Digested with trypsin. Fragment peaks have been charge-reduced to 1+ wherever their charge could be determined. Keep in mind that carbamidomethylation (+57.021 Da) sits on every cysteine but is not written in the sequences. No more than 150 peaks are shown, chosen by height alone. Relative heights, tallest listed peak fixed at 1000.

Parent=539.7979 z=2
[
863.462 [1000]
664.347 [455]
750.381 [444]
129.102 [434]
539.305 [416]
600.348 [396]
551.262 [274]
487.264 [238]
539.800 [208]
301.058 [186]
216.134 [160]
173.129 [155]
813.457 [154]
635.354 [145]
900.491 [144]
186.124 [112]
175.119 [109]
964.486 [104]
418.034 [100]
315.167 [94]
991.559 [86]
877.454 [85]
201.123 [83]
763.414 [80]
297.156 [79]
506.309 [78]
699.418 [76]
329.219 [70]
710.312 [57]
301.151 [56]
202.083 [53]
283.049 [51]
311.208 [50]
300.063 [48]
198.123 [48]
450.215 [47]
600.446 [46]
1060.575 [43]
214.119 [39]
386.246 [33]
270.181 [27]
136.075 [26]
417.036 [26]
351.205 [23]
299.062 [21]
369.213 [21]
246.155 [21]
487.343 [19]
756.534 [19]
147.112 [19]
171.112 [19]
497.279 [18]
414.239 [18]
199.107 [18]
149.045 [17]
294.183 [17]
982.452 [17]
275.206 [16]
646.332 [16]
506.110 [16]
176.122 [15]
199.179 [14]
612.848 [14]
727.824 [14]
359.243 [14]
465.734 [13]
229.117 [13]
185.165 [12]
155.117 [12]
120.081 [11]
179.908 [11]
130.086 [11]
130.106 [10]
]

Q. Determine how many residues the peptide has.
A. Peptide length = 9 residues.

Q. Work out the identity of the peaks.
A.
- 120.081: immonium F
- 175.119: y1
- 176.122: y1+i
- 198.123: b2-H2O
- 199.107: b2-NH3
- 216.134: b2
- 246.155: y2
- 311.208: b3-H2O
- 329.219: b3
- 359.243: y3
- 506.309: y4
- 539.800: parent^2
- 635.354: y5
- 750.381: y6
- 863.462: y7
- 991.559: y8

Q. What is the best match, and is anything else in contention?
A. SKLDEFLAR
Reliability: 99%